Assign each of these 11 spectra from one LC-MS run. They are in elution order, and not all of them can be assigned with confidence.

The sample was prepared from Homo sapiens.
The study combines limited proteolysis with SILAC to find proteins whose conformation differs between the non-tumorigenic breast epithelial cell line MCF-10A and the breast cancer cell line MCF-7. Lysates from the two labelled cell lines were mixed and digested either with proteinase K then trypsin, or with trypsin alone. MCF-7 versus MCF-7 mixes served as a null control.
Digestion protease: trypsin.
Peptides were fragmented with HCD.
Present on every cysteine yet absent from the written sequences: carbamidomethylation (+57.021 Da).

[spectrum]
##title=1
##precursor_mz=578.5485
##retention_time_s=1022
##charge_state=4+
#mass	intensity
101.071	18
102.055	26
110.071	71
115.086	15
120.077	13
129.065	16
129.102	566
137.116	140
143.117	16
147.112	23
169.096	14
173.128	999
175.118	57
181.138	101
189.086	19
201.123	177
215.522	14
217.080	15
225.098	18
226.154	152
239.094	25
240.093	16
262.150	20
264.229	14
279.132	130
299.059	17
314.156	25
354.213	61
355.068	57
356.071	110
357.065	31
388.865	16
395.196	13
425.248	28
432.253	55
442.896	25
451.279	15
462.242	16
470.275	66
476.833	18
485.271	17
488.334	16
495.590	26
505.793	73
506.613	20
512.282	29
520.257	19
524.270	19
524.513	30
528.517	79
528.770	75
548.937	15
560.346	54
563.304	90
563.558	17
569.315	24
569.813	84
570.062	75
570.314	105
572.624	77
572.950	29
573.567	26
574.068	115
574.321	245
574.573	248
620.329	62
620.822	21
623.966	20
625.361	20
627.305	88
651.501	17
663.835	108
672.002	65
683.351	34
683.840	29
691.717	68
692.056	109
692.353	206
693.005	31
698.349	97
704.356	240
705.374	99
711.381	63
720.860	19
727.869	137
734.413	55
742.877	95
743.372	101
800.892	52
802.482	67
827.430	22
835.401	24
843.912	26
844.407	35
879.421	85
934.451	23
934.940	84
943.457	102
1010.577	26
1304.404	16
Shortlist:
  SLPKQASDTGSNDAHNKKAVSR (confidence 99%)
Modified residues: none; Calculated monoisotopic mass: 2310.1676 Da
What each peak is:
* 101.07 = imm Q
* 110.07 = imm H
* 173.13 = a2
* 175.12 = y1
* 189.09 = DT-CO internal
* 201.12 = b2
* 217.08 = DT internal
* 226.15 = PK internal
* 262.15 = y2
* 354.21 = PKQ internal
* 425.25 = PKQA internal
* 432.25 = y4
* 442.90 = y12³⁺
* 470.28 = y8²⁺
* 495.59 = y14³⁺
* 505.79 = y9²⁺
* 512.28 = PKQAS internal
* 528.52 = y20⁴⁺
* 528.77 = y20⁴⁺ 13C
* 560.35 = y5
* 563.30 = y10²⁺
* 620.33 = y11²⁺
* 625.36 = b6
* 627.31 = b18³⁺
* 663.84 = y12²⁺
* 672.00 = y19³⁺
* 683.35 = y13-H2O²⁺
* 683.84 = y13-NH3²⁺
* 692.35 = y13²⁺
* 704.36 = y20³⁺
* 742.88 = y14²⁺
* 743.37 = y14²⁺ 13C
* 802.48 = y7
* 827.43 = b8
* 835.40 = y16-NH3²⁺
* 843.91 = y16²⁺
* 844.41 = y16²⁺ 13C
* 879.42 = y17²⁺
* 934.45 = y18-H2O²⁺
* 934.94 = y18-NH3²⁺
* 943.46 = y18²⁺
* 1010.58 = y9

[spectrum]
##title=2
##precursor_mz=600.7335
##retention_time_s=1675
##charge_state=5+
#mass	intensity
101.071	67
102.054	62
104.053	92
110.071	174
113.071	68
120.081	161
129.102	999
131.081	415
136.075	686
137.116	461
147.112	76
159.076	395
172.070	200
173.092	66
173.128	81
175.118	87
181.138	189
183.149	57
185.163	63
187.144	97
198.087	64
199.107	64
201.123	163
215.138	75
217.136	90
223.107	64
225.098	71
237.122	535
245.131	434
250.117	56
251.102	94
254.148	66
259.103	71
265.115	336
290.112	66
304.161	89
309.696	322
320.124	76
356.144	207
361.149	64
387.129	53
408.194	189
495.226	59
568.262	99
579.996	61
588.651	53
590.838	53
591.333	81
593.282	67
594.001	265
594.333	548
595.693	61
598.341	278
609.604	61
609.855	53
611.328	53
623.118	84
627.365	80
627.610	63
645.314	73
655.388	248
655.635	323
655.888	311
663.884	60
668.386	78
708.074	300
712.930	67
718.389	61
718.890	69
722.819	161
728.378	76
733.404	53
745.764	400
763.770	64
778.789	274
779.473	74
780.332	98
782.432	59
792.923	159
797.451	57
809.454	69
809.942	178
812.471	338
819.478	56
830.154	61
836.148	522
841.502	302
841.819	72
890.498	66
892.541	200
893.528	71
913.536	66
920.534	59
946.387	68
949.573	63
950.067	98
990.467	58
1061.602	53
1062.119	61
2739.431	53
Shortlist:
  ASGNYATVISHNPETKKTRVKLPSGSKK picked at isotope +1 (confidence 90%)
Modified residues: none; Calculated monoisotopic mass: 2997.6360 Da
What each peak is:
* 102.05 = imm E
* 110.07 = imm H
* 129.10 = y1-H2O
* 131.08 = a2
* 136.08 = imm Y
* 147.11 = y1
* 159.08 = b2
* 198.09 = b3-H2O
* 259.10 = SGN internal
* 708.07 = y19³⁺
* 745.76 = y20³⁺
* 778.79 = y21³⁺
* 812.47 = y22³⁺
* 836.15 = y23³⁺
* 890.50 = y24³⁺
* 892.54 = y16²⁺
* 949.57 = y17²⁺
* 950.07 = y17²⁺ 13C
* 1061.60 = y19²⁺

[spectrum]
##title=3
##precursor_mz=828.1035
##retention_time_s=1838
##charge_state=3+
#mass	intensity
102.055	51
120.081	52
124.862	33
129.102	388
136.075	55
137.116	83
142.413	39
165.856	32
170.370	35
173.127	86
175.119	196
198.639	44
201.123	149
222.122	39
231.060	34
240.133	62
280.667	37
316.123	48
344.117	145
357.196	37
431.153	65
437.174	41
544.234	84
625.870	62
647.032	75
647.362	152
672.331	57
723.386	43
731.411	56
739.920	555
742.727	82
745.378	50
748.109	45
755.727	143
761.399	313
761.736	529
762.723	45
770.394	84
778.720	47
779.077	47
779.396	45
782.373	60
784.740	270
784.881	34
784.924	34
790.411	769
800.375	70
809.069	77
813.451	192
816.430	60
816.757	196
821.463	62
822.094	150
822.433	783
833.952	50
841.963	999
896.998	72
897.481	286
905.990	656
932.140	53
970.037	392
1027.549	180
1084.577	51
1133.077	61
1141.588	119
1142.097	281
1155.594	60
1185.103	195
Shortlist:
  ISGGNDKQGFPMKQGVLTHGRVR (confidence 99%)
Modified residues: none; Calculated monoisotopic mass: 2481.3023 Da
What each peak is:
* 120.08 = imm F
* 173.13 = a2
* 175.12 = y1
* 201.12 = b2
* 240.13 = b3-H2O
* 316.12 = SGGN internal
* 344.12 = GGND internal
* 357.20 = PMK internal
* 544.23 = b6
* 625.87 = y11²⁺
* 672.33 = b7
* 731.41 = y13-NH3²⁺
* 739.92 = y13²⁺
* 761.40 = y21³⁺
* 761.74 = y21³⁺ 13C
* 782.37 = b8-H2O
* 790.41 = y22³⁺
* 800.38 = b8
* 813.45 = y14²⁺
* 821.46 = y7-NH3
* 822.09 = parent-H2O³⁺
* 822.43 = parent-NH3³⁺
* 841.96 = y15²⁺
* 897.00 = y16-H2O²⁺
* 897.48 = y16-NH3²⁺
* 905.99 = y16²⁺
* 970.04 = y17²⁺
* 1027.55 = y18²⁺
* 1084.58 = y19²⁺
* 1133.08 = y21-NH3²⁺
* 1141.59 = y21²⁺
* 1142.10 = y21²⁺ 13C
* 1185.10 = y22²⁺

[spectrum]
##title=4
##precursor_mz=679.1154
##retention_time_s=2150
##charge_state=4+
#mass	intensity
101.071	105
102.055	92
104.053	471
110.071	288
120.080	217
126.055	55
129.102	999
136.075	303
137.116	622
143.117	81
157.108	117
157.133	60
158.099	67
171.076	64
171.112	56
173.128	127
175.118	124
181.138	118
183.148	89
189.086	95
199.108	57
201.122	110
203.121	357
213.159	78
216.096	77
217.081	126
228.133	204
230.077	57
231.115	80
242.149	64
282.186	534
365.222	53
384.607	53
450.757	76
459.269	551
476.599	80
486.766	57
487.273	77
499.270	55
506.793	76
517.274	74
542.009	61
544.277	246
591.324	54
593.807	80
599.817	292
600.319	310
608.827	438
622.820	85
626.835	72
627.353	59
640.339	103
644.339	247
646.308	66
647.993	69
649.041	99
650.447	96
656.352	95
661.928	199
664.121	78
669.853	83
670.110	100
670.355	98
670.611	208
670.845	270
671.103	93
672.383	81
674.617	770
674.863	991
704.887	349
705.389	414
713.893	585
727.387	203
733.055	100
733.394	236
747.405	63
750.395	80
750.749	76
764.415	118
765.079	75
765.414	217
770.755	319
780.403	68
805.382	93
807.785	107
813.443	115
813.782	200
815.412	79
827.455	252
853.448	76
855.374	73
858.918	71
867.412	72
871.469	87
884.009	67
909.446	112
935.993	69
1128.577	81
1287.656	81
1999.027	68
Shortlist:
  SGMKIGRIEDVTPIPSDSTRRKGGR (confidence 90%)
Modified residues: none; Calculated monoisotopic mass: 2712.4453 Da
What each peak is:
* 102.06 = imm E
* 104.05 = imm M
* 143.12 = IG-CO internal
* 157.11 = y1-H2O
* 171.08 = ST-H2O internal
* 171.11 = IG internal
* 173.13 = VT-CO internal
* 175.12 = y1
* 189.09 = ST internal
* 199.11 = TP internal
* 201.12 = VT internal
* 450.76 = y8-NH3²⁺
* 459.27 = y8²⁺
* 486.77 = b9²⁺
* 499.27 = b5-H2O
* 517.27 = b5
* 544.28 = b10²⁺
* 593.81 = b11²⁺
* 599.82 = y11-H2O²⁺
* 600.32 = y11-NH3²⁺
* 608.83 = y11²⁺
* 644.34 = b12²⁺
* 656.35 = y12-H2O²⁺
* 674.62 = parent-H2O⁴⁺
* 674.86 = parent-NH3⁴⁺
* 704.89 = y13-H2O²⁺
* 705.39 = y13-NH3²⁺
* 713.89 = y13²⁺
* 733.06 = y20³⁺
* 733.39 = y20³⁺ 13C
* 764.42 = y14²⁺
* 770.76 = y21³⁺
* 813.44 = y22³⁺
* 813.78 = y22³⁺ 13C
* 871.47 = y16²⁺
* 935.99 = y17²⁺
* 1287.66 = b12

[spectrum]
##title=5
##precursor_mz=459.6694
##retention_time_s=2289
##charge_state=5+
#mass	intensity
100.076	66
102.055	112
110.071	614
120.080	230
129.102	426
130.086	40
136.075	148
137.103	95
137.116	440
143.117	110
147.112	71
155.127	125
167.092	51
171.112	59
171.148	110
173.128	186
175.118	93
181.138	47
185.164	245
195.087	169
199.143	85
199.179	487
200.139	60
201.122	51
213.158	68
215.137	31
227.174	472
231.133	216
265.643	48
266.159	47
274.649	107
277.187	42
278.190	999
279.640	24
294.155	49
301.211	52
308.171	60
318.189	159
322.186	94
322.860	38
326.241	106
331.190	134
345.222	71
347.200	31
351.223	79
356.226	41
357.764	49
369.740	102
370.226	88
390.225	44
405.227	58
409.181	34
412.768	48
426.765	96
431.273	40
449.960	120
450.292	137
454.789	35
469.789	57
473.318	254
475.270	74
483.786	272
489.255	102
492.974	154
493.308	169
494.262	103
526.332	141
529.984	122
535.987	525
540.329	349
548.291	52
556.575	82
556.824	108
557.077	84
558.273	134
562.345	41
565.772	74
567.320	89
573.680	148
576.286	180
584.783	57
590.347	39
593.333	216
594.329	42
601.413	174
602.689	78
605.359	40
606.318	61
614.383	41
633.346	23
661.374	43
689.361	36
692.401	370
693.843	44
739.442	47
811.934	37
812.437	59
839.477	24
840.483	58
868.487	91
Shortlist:
  AGRGFSLEELRVAGIHKKVAR (confidence 99%)
Modified residues: none; Calculated monoisotopic mass: 2293.3131 Da
What each peak is:
* 102.06 = imm E
* 110.07 = imm H
* 120.08 = imm F
* 175.12 = y1
* 279.64 = b6-H2O²⁺
* 301.21 = y5²⁺
* 308.17 = GIH internal
* 345.22 = y3
* 369.74 = y6²⁺
* 449.96 = y12³⁺
* 450.29 = y12³⁺ 13C
* 454.79 = y8²⁺
* 473.32 = y4
* 489.26 = b5
* 492.97 = y13³⁺
* 493.31 = y13³⁺ 13C
* 535.99 = y14³⁺
* 548.29 = a6
* 558.27 = b6-H2O
* 573.68 = y15³⁺
* 576.29 = b6
* 601.41 = y5
* 602.69 = y16³⁺
* 661.37 = a7
* 689.36 = b7

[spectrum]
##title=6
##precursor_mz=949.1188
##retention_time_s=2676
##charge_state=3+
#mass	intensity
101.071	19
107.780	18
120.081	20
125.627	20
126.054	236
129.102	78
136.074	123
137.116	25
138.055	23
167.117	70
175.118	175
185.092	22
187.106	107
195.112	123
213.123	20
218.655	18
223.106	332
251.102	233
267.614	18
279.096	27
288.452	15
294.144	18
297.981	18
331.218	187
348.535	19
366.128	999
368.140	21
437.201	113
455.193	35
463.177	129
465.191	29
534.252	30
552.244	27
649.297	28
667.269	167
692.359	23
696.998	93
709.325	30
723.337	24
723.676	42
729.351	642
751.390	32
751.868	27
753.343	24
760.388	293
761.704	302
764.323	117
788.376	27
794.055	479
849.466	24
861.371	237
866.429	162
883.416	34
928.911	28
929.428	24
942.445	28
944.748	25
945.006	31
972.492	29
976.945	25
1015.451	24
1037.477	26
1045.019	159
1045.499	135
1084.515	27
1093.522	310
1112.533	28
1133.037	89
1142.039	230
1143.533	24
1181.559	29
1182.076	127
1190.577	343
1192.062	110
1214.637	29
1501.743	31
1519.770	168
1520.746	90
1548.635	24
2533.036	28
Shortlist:
  SYDVPPPPMEPDHPFYSNISKDRR picked at isotope +1 (confidence 90%)
Modified residues: none; Calculated monoisotopic mass: 2843.3337 Da
What each peak is:
* 120.08 = imm F
* 136.07 = imm Y
* 167.12 = PP-CO internal
* 175.12 = y1
* 195.11 = PP internal
* 223.11 = a2
* 251.10 = b2
* 279.10 = YD internal
* 331.22 = y2
* 366.13 = b3
* 437.20 = a4
* 455.19 = PPME internal
* 465.19 = b4
* 552.24 = PPPME internal
* 649.30 = PPPPME internal
* 667.27 = PPMEPD internal
* 751.39 = y12-H2O²⁺
* 751.87 = y12-NH3²⁺
* 760.39 = y12²⁺
* 866.43 = y14²⁺
* 1084.52 = y18-H2O²⁺
* 1093.52 = y18²⁺
* 1133.04 = y19-H2O²⁺
* 1142.04 = y19²⁺
* 1181.56 = y20-H2O²⁺
* 1190.58 = y20²⁺
* 1519.77 = y12

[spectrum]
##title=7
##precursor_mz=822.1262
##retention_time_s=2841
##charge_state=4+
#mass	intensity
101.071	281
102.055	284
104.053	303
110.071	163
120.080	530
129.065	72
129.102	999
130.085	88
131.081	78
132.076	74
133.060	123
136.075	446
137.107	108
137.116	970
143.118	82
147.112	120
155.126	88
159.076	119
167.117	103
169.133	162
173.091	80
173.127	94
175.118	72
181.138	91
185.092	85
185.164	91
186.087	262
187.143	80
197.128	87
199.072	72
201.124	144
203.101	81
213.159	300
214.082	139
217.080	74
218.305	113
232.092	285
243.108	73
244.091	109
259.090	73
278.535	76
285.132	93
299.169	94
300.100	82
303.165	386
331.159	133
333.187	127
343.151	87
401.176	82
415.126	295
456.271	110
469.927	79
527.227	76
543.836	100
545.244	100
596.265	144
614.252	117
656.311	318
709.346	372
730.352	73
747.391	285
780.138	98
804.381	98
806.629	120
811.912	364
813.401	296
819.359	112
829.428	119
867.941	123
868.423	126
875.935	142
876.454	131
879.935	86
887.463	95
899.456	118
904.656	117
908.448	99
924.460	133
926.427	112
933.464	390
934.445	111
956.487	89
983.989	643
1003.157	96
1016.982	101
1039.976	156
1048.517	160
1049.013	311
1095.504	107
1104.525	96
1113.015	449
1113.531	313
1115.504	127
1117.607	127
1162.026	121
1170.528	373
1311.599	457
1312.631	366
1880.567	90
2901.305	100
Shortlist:
  QGMDLSANQDEETDQETFQLEIDRDTKK picked at isotope +1 (confidence 90%)
Modified residues: none; Calculated monoisotopic mass: 3283.4787 Da
What each peak is:
* 101.07 = a1
* 102.06 = imm E
* 104.05 = imm M
* 120.08 = imm F
* 129.10 = y1-H2O
* 130.09 = y1-NH3
* 147.11 = y1
* 186.09 = b2
* 300.10 = b3-NH3
* 401.18 = SANQ internal
* 415.13 = b4-NH3
* 527.23 = b5-H2O
* 545.24 = b5
* 614.25 = b6-H2O
* 656.31 = y16³⁺
* 747.39 = y12²⁺
* 811.91 = y13²⁺
* 875.94 = y14²⁺
* 924.46 = y15-H2O²⁺
* 933.46 = y15²⁺
* 983.99 = y16²⁺
* 1039.98 = y17-NH3²⁺
* 1048.52 = y17²⁺
* 1049.01 = y17²⁺ 13C
* 1104.53 = y18-NH3²⁺
* 1113.02 = y18²⁺
* 1117.61 = y9
* 1162.03 = y19-NH3²⁺
* 1170.53 = y19²⁺

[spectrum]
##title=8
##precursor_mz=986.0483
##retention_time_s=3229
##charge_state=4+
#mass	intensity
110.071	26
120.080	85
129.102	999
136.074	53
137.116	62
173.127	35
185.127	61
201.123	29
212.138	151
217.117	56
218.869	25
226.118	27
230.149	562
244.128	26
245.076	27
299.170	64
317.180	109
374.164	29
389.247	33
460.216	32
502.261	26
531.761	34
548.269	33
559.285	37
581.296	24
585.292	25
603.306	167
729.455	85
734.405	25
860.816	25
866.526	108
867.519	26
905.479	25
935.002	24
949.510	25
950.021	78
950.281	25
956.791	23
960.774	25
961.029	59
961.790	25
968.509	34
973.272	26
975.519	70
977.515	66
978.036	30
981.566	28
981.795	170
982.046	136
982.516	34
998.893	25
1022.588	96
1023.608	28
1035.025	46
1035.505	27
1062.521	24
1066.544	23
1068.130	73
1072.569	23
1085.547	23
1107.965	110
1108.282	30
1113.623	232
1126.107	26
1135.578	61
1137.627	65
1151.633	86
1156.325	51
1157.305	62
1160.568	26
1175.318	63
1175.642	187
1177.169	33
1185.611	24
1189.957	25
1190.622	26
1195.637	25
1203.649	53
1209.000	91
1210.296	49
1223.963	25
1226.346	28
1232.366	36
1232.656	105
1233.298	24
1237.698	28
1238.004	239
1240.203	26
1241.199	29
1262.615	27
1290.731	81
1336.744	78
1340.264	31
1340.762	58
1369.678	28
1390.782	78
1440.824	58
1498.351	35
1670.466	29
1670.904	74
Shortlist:
  TKSTGGAPTFNVTVTKTDKTLVLLMGKEGVHGGLINKK (confidence 90%)
Modified residues: none; Calculated monoisotopic mass: 3940.1820 Da
What each peak is:
* 110.07 = imm H
* 120.08 = imm F
* 129.10 = y1-H2O
* 173.13 = VT-CO internal
* 201.12 = VT internal
* 212.14 = b2-H2O
* 226.12 = GAP internal
* 230.15 = b2
* 244.13 = DK internal
* 299.17 = b3-H2O
* 317.18 = b3
* 389.25 = y3
* 460.22 = PTFN internal
* 531.76 = b11²⁺
* 559.29 = PTFNV internal
* 581.30 = b12²⁺
* 585.29 = b7-H2O
* 603.31 = b7
* 729.46 = y7
* 734.41 = y14²⁺
* 860.82 = y24³⁺
* 866.53 = y8
* 981.57 = parent-H2O⁴⁺
* 981.80 = parent-NH3⁴⁺
* 982.05 = parent-NH3⁴⁺ 13C
* 1022.59 = y10
* 1062.52 = b11
* 1066.54 = b21-NH3²⁺
* 1068.13 = y20²⁺
* 1113.62 = y31³⁺
* 1151.63 = y11
* 1156.33 = y33³⁺
* 1175.32 = y34³⁺
* 1209.00 = y35³⁺
* 1237.70 = b24²⁺
* 1238.00 = y36³⁺
* 1240.20 = y23²⁺
* 1262.62 = b13
* 1290.73 = y24²⁺
* 1336.74 = y13
* 1340.26 = y25²⁺
* 1340.76 = y25²⁺ 13C
* 1390.78 = y26²⁺

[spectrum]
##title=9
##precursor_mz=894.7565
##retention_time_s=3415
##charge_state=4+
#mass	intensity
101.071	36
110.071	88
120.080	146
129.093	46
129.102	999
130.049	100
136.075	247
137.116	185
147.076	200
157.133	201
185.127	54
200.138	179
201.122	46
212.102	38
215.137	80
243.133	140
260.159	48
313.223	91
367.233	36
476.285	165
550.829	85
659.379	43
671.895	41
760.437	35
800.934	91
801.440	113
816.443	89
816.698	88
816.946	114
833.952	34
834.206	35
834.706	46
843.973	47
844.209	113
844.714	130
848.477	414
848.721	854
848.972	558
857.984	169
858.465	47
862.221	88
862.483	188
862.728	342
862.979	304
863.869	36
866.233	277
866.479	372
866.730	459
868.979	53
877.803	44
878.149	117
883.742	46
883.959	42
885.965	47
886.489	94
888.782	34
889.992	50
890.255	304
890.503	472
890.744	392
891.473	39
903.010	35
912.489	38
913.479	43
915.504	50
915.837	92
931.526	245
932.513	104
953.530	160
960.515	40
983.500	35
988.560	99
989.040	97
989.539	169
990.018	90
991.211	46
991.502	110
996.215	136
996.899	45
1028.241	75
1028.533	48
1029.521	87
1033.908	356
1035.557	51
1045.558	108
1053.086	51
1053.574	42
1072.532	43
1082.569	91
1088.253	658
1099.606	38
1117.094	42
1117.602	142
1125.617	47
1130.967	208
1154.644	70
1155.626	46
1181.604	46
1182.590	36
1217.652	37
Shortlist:
  LAKYNQLLRIEEELGSKAKFAGRNFRNPLAK picked at isotope +1 (confidence 60%)
  LAKYNQLLRIEEELGSKAKFAGRNFRN[Deamidated]PLAK (confidence 20%)
  LAKYNQLLRIEEELGSKAKFAGRN[Deamidated]FRNPLAK (confidence 10%)
What each peak is for the first candidate:
* 101.07 = imm Q
* 120.08 = imm F
* 129.10 = y1-H2O
* 136.08 = imm Y
* 157.13 = a2
* 185.13 = b2
* 200.14 = y2-H2O
* 201.12 = y2-NH3
* 313.22 = b3
* 476.29 = b4
* 550.83 = b9²⁺
* 671.90 = b11²⁺
* 800.93 = b13²⁺
* 801.44 = b13²⁺ 13C
* 816.44 = y28⁴⁺
* 816.70 = y28⁴⁺ 13C
* 816.95 = y28⁴⁺ 13C2
* 848.48 = b14-H2O²⁺
* 848.97 = b14-NH3²⁺
* 866.23 = y30⁴⁺
* 866.48 = y30⁴⁺ 13C
* 866.73 = y30⁴⁺ 13C2
* 877.80 = y23³⁺
* 889.99 = parent-H2O⁴⁺
* 890.26 = parent-NH3⁴⁺
* 890.50 = parent-NH3⁴⁺ 13C
* 903.01 = y16²⁺
* 915.50 = y24³⁺
* 915.84 = y24³⁺ 13C
* 931.53 = y17²⁺
* 1033.91 = y27³⁺
* 1088.25 = y28³⁺
* 1117.09 = y20²⁺
* 1117.60 = y20²⁺ 13C
* 1130.97 = y29³⁺
* 1154.64 = y30³⁺
* 1155.63 = y10-NH3

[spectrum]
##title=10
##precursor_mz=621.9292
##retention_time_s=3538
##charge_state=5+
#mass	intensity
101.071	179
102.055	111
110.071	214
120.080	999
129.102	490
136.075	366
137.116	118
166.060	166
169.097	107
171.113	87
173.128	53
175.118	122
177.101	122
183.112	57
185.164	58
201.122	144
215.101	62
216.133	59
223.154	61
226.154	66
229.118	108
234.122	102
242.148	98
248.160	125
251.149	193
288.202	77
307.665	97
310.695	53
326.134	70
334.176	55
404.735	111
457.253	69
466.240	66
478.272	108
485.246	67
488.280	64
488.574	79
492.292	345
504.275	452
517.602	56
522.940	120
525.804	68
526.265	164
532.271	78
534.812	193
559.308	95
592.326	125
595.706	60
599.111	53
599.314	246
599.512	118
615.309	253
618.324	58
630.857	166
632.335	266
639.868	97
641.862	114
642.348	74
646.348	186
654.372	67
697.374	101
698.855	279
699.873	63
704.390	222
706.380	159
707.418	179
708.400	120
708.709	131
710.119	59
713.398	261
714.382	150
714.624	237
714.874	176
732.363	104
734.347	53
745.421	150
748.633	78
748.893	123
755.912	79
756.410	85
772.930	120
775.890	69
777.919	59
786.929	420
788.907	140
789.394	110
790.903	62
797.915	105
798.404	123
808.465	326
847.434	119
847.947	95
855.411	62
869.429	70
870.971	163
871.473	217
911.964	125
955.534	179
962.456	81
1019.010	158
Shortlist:
  IHAREIFDSRGNPTVEVDLFTSKGLFR picked at isotope +1 (confidence 90%)
Modified residues: none; Calculated monoisotopic mass: 3103.6203 Da
What each peak is:
* 102.06 = imm E
* 110.07 = imm H
* 120.08 = imm F
* 175.12 = y1
* 223.15 = a2
* 251.15 = b2
* 310.70 = y5²⁺
* 404.74 = y7²⁺
* 466.24 = b12³⁺
* 478.27 = y8²⁺
* 492.29 = y4
* 504.28 = y13³⁺
* 525.80 = y9-H2O²⁺
* 526.27 = b9-H2O²⁺
* 532.27 = b14³⁺
* 534.81 = y9²⁺
* 592.33 = y10²⁺
* 599.11 = y26⁵⁺
* 599.31 = y26⁵⁺ 13C
* 599.51 = y26⁵⁺ 13C2
* 618.32 = parent-NH3⁵⁺
* 641.86 = y11²⁺
* 697.37 = y12-H2O²⁺
* 698.86 = b12²⁺
* 706.38 = y12²⁺
* 707.42 = y6
* 755.91 = y13²⁺
* 756.41 = y13²⁺ 13C
* 788.91 = b14-H2O²⁺
* 789.39 = b14-NH3²⁺
* 797.92 = b14²⁺
* 808.47 = y7
* 847.43 = b15²⁺
* 911.96 = b16²⁺
* 955.53 = y8
* 1019.01 = b18²⁺

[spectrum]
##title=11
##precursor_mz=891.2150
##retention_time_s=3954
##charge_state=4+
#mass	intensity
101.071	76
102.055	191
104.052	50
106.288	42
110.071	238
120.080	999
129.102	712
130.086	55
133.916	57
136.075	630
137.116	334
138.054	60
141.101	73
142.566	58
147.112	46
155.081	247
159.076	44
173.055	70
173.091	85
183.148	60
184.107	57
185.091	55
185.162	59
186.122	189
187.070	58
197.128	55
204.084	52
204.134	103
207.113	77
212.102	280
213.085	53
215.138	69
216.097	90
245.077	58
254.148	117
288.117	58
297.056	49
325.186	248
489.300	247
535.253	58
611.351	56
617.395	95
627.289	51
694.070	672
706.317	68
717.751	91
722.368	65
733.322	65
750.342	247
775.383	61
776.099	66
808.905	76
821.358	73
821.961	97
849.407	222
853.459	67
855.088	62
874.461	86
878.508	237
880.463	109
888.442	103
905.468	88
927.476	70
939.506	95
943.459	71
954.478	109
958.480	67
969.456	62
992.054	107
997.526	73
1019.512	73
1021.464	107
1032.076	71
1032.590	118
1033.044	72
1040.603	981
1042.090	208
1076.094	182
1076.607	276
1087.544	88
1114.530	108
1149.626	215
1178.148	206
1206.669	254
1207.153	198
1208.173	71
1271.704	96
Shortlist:
  YGKDATNVGDEGGFAPNILENKEGLELLKTAIGK (confidence 90%)
Modified residues: none; Calculated monoisotopic mass: 3560.8362 Da
What each peak is:
* 102.06 = imm E
* 120.08 = imm F
* 129.10 = y1-H2O
* 130.09 = y1-NH3
* 136.08 = imm Y
* 147.11 = y1
* 155.08 = AT-H2O internal
* 159.08 = DA-CO internal
* 173.06 = GD internal
* 173.09 = AT internal
* 184.11 = PN-CO internal
* 186.12 = y2-H2O
* 187.07 = DA internal
* 204.13 = y2
* 212.10 = PN internal
* 216.10 = TN internal
* 245.08 = DE internal
* 288.12 = DAT internal
* 325.19 = PNI internal
* 489.30 = y5
* 535.25 = b5
* 617.40 = y6
* 694.07 = y19³⁺
* 706.32 = b14²⁺
* 717.75 = y20³⁺
* 733.32 = b7-NH3
* 750.34 = b7
* 821.96 = y15²⁺
* 849.41 = b8
* 878.51 = y16²⁺
* 1021.46 = b10
* 1032.08 = y19-NH3²⁺
* 1040.60 = y19²⁺
* 1178.15 = y22²⁺
* 1206.67 = y23²⁺